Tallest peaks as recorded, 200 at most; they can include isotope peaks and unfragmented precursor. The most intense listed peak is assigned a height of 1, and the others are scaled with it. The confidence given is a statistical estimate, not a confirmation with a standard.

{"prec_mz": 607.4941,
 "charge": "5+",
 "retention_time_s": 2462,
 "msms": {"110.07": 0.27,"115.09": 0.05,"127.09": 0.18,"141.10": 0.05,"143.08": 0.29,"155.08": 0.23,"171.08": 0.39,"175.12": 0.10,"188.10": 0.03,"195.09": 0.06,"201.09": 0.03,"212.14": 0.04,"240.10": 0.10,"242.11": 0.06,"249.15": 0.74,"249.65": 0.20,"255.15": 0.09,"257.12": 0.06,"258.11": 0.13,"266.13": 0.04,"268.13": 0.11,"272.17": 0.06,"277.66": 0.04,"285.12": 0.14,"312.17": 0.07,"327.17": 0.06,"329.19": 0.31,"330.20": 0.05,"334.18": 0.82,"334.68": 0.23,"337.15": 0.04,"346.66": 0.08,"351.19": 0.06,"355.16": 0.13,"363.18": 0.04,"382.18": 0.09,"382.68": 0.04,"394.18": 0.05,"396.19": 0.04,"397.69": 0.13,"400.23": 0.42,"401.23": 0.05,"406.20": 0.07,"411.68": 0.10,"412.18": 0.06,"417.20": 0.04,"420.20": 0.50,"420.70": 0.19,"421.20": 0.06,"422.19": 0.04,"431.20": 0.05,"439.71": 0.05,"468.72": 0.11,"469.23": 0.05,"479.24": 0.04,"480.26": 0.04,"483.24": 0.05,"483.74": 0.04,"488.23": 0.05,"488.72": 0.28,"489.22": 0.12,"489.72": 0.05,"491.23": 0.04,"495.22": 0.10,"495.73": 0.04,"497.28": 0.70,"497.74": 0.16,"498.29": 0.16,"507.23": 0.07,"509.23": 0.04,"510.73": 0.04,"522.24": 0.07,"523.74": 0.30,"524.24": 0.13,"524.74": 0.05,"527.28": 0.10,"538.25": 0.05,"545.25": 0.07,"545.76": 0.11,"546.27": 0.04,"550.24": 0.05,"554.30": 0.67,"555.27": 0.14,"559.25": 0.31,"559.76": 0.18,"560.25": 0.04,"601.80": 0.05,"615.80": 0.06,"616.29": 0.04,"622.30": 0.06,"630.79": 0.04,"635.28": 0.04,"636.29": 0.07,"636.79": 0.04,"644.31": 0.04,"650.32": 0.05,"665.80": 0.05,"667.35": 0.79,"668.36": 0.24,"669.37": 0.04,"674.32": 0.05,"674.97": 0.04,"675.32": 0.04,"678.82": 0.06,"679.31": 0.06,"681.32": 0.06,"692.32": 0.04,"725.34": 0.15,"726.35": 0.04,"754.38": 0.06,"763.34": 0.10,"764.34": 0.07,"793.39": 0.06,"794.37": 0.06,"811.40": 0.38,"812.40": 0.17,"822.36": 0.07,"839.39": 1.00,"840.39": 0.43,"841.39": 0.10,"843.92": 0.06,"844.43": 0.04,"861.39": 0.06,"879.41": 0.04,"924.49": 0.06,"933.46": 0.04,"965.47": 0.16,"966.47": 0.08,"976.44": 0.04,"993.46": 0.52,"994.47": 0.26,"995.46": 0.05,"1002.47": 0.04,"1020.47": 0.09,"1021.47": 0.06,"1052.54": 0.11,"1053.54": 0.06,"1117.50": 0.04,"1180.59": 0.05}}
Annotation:
110.07 → H immonium
115.09 → int. AA-CO
127.09 → int. PG-CO
143.08 → int. AA
155.08 → int. PG
171.08 → int. P(+15.99)G
175.12 → y1
195.09 → b2
201.09 → int. SP(+15.99)
240.10 → int. P(+15.99)GS-H2O
242.11 → int. P(+15.99)GA
249.15 → y5++
249.65 → y5++ M+1
255.15 → y2-NH3
257.12 → int. QGA
258.11 → int. P(+15.99)GS
268.13 → int. GPP(+15.99)
272.17 → y2
277.66 → y6++
285.12 → int. P(+15.99)GN
312.17 → y3-NH3
329.19 → y3
330.20 → y3 M+1
334.18 → y7++
334.68 → y7++ M+1
351.19 → b3
355.16 → int. PP(+15.99)GS
363.18 → b7++
394.18 → int. AGHQ
396.19 → int. P(+15.99)GPAG
397.69 → y9-NH3++
400.23 → y4
401.23 → y4 M+1
406.20 → y9++
411.68 → b8-NH3++
412.18 → b8-NH3++ M+1
420.20 → b8++
420.70 → b8++ M+1
421.20 → b8++ M+2
468.72 → b9++
469.23 → b9++ M+1
480.26 → y5-NH3
488.23 → b10-H2O++
488.72 → b10-NH3++
489.22 → b10-NH3++ M+1
489.72 → b10-NH3++ M+2
497.28 → y5
498.29 → y5 M+1
538.25 → b5-NH3
545.76 → b11++
546.27 → b11++ M+1
554.30 → y6
630.79 → b13++
650.32 → b6-H2O
665.80 → b14-NH3++
667.35 → y7
668.36 → y7 M+1
725.34 → b7
726.35 → b7 M+1
754.38 → y8
793.39 → y9-H2O
794.37 → y9-NH3
811.40 → y9
812.40 → y9 M+1
822.36 → b8-NH3
839.39 → b8
840.39 → b8 M+1
841.39 → b8 M+2
843.92 → y19++
844.43 → y19++ M+1
924.49 → y10
965.47 → a10
966.47 → a10 M+1
976.44 → b10-NH3
993.46 → b10
994.47 → b10 M+1
995.46 → b10 M+2
1052.54 → y12
1053.54 → y12 M+1
1180.59 → y13
Potential peptides:
1) GHRGFP(+15.99)GNPGPP(+15.99)GSP(+15.99)GAAGHQGAIGSP(+15.99)GPAGPR, likely, 65%
Observed mass: 3032.434 Da

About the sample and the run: The sample derives from Mus musculus. Digestion of the proteins employed trypsin. Mass spectrometer: LTQ Orbitrap Velos.